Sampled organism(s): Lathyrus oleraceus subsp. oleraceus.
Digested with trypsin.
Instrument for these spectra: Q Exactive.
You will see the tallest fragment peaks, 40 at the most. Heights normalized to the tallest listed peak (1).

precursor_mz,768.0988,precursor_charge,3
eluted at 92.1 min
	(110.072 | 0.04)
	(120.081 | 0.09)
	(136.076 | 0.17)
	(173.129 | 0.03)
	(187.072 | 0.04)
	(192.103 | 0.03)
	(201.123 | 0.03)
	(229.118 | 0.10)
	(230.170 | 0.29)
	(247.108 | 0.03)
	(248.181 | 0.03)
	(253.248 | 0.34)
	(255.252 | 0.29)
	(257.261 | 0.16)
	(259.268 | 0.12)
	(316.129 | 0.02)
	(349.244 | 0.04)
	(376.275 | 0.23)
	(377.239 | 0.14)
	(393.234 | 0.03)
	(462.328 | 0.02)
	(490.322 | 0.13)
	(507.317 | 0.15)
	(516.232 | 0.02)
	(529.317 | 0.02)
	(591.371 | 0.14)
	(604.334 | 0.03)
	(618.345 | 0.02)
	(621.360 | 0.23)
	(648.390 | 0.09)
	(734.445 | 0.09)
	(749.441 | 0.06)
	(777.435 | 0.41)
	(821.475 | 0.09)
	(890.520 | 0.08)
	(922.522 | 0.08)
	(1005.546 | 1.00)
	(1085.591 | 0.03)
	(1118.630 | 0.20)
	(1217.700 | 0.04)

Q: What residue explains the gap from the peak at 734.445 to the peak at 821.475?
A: The separation is 87.030, consistent with serine (S) at residue mass 87.032.

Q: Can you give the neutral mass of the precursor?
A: Mass (neutral) 2301.275 Da, computed as (m/z − 1.00728) × 3.

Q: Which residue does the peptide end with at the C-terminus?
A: Lysine, K.

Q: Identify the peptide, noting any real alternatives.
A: (tmt)-FITGELDLVYTSLNMK(tmt)
Confidence: near certain

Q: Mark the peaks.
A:
b7: 1005.546
b5: 777.435
intact tag: 230.170
y1: 376.275
y3: 621.360
b8: 1118.630
immonium Y: 136.076
y2: 507.317
b1: 377.239
b3: 591.371
b2: 490.322
internal LD: 229.118
b4: 648.390
immonium F: 120.081
y5: 821.475
y4: 734.445
y6: 922.522
b6: 890.520
a5: 749.441
a1: 349.244
b9: 1217.700
internal GE: 187.072
internal SL: 201.123
y7: 1085.591
internal SL-28: 173.129
y3-17: 604.334
a2: 462.328